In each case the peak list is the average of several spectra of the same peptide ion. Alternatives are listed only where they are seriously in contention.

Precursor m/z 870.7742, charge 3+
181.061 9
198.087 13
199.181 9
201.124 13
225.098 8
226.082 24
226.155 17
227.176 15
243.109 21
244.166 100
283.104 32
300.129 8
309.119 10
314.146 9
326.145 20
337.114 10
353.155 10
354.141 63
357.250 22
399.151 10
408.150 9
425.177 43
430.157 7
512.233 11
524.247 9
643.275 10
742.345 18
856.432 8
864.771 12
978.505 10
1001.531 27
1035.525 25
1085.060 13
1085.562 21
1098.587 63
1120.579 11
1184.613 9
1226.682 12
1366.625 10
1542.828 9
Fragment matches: 244.166 = y(2) +PK, 357.250 = y(3) +L, 1001.531 = y(9), 1098.587 = y(10) +P, 1226.682 = y(11) +K, 978.505 = y(18)^2, 1035.525 = y(19)^2 +N, 1085.060 = y(20)^2 +V, 1120.579 = y(21)^2 +A, 1184.613 = y(23)^2 +GA, 243.109 = b(2) +QN, 300.129 = b(3) +G, 226.155 = y(2)-H2O, 225.098 = b(2)-H2O, 226.082 = b(2)-NH3, 283.104 = b(3)-NH3, 353.155 = b(4)-H2O, 354.141 = b(4)-NH3, 425.177 = b(5)-NH3, 524.247 = b(6)-NH3, 1366.625 = b(14)-H2O, 864.771 = precursor-H2O^3, 201.124 = int SL, 314.146 = int NGAA, 399.151 = int PGDE, 430.157 = int NAED, 512.233 = int PGDEI, 643.275 = int PGDEIM, 1085.562 = y(20)^2 M+1
Putative IDs:
1. QNGAAVNAEDVDSLKPGDEIMVLPK (prob. 0.90)
Molecular formula: C111H184N30O40S

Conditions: The sample is from Escherichia coli. The peptide ions were fragmented by HCD.